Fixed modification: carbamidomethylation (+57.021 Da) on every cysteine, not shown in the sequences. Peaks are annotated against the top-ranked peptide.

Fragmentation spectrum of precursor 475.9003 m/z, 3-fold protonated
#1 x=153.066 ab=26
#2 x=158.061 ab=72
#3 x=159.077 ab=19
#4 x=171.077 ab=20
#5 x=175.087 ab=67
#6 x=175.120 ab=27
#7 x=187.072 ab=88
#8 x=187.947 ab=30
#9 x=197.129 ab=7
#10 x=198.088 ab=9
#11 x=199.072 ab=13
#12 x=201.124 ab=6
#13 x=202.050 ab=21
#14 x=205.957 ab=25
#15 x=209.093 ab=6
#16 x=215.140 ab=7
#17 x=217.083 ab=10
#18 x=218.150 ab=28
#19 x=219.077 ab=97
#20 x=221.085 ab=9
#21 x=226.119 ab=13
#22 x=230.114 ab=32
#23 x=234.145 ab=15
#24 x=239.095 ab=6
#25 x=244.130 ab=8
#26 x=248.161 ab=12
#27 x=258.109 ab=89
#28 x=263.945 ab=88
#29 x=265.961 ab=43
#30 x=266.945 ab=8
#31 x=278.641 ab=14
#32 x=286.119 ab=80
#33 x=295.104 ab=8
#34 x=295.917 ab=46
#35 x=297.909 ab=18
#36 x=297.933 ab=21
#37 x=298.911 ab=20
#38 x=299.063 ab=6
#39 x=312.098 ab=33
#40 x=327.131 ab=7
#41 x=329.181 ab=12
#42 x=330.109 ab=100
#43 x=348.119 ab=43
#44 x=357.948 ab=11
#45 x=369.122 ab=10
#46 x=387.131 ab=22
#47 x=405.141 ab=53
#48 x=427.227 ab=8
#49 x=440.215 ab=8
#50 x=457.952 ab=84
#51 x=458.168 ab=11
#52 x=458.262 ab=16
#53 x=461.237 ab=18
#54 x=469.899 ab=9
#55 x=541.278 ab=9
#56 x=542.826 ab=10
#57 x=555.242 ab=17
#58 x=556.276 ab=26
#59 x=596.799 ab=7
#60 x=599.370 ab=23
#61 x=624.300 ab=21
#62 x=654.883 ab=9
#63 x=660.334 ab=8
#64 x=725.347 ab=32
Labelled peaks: 218.150 is y2 | 461.237 is y4 | 624.300 is y5 | 725.347 is y6 | 427.227 is y7²⁺ | 541.278 is y9²⁺ | 201.124 is y2-NH3 | 329.181 is y3-H2O | 596.799 is y10-H2O²⁺ | 198.088 is b2-H2O | 199.072 is b2-NH3 | 327.131 is b3-H2O | 440.215 is b4-H2O | 555.242 is b5-H2O | 469.899 is parent-H2O³⁺
Proposed peptide: QSELDKTYNEAK
Chance of being right: 90%
Runners-up: none in contention
Modifications: none; Formula: C60H96N16O24; Mass error: +0.5 ppm; Explained intensity: 12%; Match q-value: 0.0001; Taxon: Chlamydomonas reinhardtii; Measured neutral mass: 1424.679 Da

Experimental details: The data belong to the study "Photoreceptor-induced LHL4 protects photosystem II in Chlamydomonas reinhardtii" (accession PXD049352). Species sampled: Chlamydomonas reinhardtii. Peptides were generated by digestion with trypsin. These spectra were measured on Orbitrap Exploris 480.